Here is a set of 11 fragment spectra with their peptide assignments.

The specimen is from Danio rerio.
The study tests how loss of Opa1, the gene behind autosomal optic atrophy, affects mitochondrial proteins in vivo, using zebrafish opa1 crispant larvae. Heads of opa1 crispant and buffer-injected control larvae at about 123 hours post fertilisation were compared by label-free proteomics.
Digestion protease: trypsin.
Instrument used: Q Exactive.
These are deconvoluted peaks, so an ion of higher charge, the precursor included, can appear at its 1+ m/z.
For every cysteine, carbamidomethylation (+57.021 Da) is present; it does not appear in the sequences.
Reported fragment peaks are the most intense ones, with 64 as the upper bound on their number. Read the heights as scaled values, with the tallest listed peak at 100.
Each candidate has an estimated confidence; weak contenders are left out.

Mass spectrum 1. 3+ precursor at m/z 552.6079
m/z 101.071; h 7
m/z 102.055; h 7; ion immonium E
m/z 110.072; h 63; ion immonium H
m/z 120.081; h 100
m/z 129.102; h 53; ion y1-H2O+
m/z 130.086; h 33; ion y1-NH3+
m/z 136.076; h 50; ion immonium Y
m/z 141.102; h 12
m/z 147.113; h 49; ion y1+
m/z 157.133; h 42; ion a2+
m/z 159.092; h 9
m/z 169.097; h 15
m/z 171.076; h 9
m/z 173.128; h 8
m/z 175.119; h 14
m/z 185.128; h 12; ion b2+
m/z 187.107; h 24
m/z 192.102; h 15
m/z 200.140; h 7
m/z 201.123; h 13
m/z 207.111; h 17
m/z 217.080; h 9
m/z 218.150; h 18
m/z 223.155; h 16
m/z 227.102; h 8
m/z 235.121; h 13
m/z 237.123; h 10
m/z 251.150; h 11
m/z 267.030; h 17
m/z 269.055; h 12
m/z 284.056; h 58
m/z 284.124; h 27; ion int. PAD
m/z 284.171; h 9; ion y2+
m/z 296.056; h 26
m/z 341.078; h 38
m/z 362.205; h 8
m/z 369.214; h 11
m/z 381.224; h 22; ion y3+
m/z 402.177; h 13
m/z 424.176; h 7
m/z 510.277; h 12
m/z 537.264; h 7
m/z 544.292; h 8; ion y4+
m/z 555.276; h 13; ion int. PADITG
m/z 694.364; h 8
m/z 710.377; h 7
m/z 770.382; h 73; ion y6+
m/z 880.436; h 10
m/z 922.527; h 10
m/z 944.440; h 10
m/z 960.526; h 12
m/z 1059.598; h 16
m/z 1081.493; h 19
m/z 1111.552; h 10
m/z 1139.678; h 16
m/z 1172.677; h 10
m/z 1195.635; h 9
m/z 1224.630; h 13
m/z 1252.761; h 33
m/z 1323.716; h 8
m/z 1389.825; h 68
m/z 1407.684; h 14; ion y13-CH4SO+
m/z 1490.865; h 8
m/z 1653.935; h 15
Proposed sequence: ALPADITGM(+15.99)PEYPHK
Confidence in the match: probable, 90%
Calculated monoisotopic mass: 1654.8025 Da | Intensity explained: 36% | Protein: DNA repair nuclease APEX1 (apex1, A0MTA1) | Protein positions: 96-110

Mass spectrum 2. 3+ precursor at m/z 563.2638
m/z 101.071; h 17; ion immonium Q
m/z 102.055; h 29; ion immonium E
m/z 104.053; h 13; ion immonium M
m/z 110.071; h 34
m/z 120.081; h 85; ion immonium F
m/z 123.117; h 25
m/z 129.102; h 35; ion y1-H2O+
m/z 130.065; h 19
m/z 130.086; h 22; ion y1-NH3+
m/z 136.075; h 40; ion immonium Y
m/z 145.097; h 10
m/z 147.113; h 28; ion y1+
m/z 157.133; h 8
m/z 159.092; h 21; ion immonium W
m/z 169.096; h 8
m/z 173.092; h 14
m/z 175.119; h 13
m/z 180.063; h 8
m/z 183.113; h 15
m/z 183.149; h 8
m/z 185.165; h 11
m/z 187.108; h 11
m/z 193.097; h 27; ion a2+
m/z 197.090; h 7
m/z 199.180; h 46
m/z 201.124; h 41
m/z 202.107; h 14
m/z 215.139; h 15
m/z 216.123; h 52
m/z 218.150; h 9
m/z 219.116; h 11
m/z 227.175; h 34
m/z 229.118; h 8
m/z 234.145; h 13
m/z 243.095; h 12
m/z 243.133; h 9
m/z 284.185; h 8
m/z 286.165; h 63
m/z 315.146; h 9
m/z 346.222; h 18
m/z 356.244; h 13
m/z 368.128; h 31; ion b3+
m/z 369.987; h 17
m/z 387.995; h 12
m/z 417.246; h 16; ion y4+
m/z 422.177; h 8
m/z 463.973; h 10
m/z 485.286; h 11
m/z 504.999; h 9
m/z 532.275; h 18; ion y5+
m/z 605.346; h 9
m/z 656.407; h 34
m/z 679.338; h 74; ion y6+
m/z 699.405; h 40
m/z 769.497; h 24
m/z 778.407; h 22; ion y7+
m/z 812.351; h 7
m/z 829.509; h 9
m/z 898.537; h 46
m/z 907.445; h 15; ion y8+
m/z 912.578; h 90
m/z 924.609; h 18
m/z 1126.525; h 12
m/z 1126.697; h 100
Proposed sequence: GYM(+15.99)VWQEVFDNGVK
Confidence in the match: confident, 99%
Calculated monoisotopic mass: 1686.7712 Da | Intensity explained: 33% | Protein: Beta-hexosaminidase (hexb, A0A8M2BJ34) | Protein positions: 384-397

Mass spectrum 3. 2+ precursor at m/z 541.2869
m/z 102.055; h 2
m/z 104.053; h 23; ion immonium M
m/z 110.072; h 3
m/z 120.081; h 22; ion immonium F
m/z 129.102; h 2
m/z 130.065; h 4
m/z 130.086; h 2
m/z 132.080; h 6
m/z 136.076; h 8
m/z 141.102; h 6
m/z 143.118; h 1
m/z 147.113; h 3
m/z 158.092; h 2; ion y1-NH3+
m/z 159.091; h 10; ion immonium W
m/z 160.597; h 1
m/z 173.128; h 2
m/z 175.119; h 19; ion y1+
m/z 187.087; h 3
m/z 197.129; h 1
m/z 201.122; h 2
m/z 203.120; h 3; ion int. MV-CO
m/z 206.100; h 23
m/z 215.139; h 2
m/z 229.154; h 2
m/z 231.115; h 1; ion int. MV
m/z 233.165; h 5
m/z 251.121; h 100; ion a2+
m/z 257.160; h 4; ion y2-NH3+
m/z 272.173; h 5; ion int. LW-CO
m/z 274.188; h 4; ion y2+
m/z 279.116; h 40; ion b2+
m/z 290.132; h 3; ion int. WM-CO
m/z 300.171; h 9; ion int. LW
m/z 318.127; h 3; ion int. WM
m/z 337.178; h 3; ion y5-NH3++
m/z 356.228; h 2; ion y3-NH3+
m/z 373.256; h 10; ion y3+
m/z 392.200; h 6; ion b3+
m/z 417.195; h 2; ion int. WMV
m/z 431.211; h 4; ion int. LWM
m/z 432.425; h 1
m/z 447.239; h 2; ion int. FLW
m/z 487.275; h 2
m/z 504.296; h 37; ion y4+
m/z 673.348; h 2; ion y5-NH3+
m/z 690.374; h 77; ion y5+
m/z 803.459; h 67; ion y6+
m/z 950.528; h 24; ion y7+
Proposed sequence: MFLWMVVR
Confidence in the match: confident, 99%
Calculated monoisotopic mass: 1080.5613 Da | Intensity explained: 86%

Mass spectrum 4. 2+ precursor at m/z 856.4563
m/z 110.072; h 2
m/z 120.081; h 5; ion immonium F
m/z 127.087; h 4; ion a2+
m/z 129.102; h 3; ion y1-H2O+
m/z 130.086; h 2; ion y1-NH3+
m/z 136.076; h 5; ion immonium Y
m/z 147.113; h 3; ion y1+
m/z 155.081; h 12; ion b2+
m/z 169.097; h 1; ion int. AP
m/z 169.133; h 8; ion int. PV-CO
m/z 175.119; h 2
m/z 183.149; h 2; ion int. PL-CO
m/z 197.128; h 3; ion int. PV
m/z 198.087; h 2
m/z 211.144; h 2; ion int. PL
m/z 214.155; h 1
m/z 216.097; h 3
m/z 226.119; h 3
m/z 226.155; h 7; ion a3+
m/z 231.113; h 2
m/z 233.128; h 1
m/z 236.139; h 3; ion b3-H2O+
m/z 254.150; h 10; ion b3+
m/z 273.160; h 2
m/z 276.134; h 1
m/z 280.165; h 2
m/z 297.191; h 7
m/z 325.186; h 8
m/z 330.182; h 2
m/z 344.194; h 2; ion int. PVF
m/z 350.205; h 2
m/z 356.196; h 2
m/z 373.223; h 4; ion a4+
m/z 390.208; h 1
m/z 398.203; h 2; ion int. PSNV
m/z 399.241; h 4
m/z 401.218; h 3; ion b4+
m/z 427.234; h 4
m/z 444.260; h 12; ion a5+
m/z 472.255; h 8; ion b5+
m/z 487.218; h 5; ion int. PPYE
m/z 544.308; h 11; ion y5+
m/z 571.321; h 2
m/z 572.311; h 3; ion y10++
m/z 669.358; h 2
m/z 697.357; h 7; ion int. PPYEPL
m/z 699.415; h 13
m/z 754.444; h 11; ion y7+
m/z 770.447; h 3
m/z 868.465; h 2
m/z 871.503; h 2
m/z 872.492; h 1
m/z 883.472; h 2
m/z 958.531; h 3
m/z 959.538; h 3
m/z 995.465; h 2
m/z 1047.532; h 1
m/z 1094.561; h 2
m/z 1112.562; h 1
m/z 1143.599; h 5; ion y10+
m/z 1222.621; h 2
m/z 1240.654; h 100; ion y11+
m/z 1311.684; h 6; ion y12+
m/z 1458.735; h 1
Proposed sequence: GPVFAPPYEPLPSNVK
Confidence in the match: confident, 99%
Calculated monoisotopic mass: 1710.8981 Da | Intensity explained: 72% | Protein: DNA topoisomerase I (top1a, Q1ED17) | Protein positions: 217-232

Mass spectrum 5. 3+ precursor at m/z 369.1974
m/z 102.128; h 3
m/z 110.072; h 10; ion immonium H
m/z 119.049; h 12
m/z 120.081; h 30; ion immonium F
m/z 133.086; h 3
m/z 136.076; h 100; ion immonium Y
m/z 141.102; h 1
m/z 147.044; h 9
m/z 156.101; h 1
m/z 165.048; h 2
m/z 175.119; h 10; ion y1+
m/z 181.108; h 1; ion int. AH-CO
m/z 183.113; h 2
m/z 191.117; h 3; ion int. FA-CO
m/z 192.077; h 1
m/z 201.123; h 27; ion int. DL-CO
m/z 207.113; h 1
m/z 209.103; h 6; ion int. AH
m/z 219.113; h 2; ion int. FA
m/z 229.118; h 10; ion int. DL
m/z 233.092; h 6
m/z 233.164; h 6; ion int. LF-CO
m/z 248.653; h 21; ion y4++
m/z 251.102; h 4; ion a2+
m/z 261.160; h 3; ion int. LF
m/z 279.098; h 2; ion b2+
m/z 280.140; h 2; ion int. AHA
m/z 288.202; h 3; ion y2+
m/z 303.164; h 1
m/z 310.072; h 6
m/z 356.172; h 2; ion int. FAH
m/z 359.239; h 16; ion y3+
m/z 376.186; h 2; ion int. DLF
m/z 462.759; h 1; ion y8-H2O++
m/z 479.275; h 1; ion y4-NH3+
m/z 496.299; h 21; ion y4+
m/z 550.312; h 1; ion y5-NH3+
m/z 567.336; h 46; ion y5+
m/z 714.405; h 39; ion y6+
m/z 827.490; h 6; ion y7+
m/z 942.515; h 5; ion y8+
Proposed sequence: YDLFAHALR
Confidence in the match: confident, 99%
Calculated monoisotopic mass: 1104.5716 Da | Intensity explained: 89% | Protein: Carbonic anhydrase (ca4a, A0A8N1Z0C7) | Protein positions: 179-187

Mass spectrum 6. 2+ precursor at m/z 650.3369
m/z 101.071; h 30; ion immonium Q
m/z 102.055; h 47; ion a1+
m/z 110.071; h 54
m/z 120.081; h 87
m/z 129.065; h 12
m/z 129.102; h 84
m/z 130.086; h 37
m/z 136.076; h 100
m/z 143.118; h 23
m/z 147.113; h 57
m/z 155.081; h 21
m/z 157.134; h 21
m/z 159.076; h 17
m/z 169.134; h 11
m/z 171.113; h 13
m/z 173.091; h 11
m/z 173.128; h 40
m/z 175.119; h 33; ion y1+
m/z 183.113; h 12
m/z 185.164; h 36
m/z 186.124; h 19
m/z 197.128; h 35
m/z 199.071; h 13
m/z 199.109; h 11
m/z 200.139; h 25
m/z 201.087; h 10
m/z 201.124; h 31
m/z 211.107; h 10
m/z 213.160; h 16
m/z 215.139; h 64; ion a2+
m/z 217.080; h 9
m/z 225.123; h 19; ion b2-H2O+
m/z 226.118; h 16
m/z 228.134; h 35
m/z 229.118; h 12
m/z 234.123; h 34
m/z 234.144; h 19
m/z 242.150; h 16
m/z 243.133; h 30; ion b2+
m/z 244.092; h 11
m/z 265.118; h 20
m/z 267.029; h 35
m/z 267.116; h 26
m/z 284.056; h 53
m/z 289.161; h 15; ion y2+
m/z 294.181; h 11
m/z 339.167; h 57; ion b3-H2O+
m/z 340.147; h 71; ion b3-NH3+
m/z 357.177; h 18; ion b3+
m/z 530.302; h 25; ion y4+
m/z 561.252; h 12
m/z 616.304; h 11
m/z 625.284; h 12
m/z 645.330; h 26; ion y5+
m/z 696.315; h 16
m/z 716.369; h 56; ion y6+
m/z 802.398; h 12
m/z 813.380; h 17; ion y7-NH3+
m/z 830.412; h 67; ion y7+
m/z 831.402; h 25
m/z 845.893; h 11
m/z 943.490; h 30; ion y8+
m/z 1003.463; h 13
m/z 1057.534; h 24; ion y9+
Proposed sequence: ELNLNADQLNR
Confidence in the match: confident, 99%
Calculated monoisotopic mass: 1298.6579 Da | Intensity explained: 34% | Protein: Laminin subunit beta-2 isoform X1 (lamb2, A0A8M2B8V2) | Protein positions: 1302-1312

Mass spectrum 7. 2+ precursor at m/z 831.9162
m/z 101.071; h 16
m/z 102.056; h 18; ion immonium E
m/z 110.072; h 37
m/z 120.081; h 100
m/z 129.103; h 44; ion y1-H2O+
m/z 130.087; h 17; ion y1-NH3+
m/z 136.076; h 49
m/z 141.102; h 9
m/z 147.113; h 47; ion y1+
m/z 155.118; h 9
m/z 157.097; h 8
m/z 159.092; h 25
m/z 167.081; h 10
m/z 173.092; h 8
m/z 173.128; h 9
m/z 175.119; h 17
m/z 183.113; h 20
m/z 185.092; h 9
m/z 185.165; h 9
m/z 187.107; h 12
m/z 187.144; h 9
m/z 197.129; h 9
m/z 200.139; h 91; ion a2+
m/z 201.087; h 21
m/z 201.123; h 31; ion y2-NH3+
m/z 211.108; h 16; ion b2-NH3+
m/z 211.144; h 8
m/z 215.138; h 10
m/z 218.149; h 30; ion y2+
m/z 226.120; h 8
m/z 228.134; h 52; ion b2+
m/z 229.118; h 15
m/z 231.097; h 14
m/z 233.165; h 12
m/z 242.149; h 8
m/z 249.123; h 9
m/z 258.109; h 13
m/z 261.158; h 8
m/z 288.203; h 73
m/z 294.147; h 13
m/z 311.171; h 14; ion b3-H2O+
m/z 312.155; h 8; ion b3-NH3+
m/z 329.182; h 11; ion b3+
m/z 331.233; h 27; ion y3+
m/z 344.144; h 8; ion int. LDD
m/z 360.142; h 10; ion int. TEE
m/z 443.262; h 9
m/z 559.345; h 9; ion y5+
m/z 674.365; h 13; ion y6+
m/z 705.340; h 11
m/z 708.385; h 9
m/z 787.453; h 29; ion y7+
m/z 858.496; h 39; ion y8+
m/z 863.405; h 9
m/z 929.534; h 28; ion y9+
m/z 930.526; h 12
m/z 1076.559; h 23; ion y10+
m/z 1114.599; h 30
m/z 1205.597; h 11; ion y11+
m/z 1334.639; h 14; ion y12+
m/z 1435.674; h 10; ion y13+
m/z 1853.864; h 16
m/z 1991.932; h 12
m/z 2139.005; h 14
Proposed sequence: NLTEEM(+15.99)AALDDIIAK
Confidence in the match: confident, 99%
Calculated monoisotopic mass: 1661.8182 Da | Intensity explained: 46%

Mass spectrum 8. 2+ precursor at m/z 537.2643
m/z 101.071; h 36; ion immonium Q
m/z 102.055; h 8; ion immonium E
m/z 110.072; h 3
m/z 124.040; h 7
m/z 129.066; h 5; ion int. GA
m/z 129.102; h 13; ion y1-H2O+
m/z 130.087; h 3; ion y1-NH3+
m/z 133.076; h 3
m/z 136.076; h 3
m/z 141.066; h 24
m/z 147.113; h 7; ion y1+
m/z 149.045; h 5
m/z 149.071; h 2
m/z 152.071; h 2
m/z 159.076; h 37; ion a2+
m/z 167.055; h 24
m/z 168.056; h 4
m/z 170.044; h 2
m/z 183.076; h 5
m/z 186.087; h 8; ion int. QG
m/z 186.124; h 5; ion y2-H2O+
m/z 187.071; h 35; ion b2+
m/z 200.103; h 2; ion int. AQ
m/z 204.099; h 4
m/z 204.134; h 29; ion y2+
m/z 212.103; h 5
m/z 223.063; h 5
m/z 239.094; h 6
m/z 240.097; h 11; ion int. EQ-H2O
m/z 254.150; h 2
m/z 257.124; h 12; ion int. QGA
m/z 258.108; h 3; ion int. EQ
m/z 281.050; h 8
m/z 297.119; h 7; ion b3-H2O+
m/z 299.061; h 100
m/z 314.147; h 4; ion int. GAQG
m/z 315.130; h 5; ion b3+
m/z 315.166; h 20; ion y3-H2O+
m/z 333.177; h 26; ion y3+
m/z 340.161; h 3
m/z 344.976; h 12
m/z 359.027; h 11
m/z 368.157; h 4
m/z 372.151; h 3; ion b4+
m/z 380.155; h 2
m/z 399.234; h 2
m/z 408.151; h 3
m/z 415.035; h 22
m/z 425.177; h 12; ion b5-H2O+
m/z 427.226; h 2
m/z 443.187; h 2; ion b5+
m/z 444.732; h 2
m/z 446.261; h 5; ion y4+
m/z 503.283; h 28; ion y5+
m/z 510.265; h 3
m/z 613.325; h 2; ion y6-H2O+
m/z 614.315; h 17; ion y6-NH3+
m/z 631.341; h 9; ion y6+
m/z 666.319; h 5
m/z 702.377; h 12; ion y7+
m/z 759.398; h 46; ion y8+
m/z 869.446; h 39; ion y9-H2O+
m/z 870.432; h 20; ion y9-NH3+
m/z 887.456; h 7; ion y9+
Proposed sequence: GEQGAQGIEGK
Confidence in the match: confident, 99%
Calculated monoisotopic mass: 1072.5149 Da | Intensity explained: 63% | Protein: Collagen type X alpha 1 (col10a1a, A2RQR3) | Protein positions: 365-375

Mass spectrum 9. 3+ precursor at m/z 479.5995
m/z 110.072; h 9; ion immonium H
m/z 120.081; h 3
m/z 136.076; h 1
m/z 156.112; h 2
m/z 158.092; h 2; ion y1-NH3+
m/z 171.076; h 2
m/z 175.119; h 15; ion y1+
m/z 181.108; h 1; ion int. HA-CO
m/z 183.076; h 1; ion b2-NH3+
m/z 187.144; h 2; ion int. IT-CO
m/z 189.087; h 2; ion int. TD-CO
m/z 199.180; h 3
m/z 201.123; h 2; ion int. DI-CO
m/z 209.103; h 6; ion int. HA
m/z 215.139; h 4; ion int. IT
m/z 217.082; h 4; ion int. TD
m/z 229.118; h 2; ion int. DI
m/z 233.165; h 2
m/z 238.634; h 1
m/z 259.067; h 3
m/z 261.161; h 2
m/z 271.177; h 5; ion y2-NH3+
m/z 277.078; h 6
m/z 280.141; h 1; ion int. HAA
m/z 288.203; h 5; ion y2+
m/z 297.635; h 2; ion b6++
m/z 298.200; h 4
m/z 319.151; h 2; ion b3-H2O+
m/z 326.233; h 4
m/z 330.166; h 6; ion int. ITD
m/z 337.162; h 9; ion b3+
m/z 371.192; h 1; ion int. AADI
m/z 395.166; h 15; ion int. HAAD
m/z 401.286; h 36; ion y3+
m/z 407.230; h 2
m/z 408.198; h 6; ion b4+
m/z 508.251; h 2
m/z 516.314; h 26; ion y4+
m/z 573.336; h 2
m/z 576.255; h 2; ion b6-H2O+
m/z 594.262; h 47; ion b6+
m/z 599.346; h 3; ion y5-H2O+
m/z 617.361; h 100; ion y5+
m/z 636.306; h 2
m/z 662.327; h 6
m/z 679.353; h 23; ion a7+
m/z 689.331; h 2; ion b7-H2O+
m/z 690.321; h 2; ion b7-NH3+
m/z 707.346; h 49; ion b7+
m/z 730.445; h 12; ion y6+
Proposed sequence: AQHAADIITDLLR
Confidence in the match: confident, 99%
Calculated monoisotopic mass: 1435.7783 Da | Intensity explained: 90% | Protein: Far upstream element-binding protein 1 isoform X1 (fubp1, A0AB32TXQ2) | Protein positions: 324-336

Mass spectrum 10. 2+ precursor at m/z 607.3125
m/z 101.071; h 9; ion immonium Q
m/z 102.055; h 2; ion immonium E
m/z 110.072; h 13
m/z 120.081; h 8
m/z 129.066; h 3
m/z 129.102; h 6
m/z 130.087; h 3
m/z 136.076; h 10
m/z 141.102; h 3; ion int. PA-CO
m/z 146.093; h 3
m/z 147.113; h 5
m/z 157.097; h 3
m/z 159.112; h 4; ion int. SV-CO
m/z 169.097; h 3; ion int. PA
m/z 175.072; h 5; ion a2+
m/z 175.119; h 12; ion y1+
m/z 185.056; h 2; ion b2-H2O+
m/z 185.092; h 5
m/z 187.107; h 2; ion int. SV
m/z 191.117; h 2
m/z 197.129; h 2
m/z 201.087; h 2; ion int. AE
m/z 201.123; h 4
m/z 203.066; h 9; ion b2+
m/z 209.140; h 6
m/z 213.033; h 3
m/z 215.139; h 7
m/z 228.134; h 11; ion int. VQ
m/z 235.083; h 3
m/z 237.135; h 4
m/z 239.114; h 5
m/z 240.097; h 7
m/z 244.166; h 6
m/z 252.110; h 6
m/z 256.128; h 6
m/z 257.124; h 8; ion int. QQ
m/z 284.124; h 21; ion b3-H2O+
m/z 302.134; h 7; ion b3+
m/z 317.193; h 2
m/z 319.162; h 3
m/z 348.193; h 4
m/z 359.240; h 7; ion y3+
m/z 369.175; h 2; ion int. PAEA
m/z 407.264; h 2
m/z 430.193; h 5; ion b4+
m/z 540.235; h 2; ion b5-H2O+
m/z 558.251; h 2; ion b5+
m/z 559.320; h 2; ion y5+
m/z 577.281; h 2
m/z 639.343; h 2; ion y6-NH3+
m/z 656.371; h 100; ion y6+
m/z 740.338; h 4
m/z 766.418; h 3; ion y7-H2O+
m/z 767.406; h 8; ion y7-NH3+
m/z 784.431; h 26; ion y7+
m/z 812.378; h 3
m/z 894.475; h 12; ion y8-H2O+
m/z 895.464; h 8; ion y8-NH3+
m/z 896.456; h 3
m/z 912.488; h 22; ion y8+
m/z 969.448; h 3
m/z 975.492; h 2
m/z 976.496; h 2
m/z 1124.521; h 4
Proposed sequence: DSVQQPAEALR
Confidence in the match: confident, 99%
Calculated monoisotopic mass: 1212.6099 Da | Intensity explained: 66% | Protein: Uncharacterized protein col6a3 isoform X1 (col6a3, A0AC58GGD6) | Protein positions: 349-359

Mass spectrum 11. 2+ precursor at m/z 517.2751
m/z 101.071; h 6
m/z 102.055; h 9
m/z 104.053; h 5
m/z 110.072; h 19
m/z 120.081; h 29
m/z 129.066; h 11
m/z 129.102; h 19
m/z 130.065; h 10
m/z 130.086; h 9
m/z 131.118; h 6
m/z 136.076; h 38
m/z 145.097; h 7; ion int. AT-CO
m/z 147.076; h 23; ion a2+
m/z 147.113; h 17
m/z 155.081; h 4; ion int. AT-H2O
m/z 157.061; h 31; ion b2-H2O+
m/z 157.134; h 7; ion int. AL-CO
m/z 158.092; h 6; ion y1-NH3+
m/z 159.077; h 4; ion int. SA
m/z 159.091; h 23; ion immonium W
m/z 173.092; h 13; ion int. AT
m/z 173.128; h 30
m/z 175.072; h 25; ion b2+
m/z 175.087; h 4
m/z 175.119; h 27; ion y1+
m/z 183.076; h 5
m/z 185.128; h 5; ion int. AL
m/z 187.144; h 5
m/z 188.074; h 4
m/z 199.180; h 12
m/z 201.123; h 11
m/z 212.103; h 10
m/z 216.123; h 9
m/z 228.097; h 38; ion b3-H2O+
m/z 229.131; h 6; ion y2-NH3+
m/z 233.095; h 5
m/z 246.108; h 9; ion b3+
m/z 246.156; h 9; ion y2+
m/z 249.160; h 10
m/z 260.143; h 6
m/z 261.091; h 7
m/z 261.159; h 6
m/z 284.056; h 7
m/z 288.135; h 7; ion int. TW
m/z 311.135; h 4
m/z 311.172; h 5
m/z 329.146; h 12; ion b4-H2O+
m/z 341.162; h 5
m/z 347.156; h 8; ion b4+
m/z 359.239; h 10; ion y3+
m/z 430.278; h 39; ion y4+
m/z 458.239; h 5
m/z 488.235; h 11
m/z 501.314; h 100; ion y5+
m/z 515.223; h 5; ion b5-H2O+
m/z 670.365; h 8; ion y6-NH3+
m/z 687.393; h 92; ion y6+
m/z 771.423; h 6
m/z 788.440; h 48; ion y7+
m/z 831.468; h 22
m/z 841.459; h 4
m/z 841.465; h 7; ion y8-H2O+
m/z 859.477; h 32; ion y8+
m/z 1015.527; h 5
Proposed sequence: SSATWAALAR
Confidence in the match: confident, 99%
Calculated monoisotopic mass: 1032.5352 Da | Intensity explained: 62% | Protein: Sodium/potassium-transporting ATPase subunit alpha (atp1a1a.1, Q9DGL6) | Protein positions: 417-426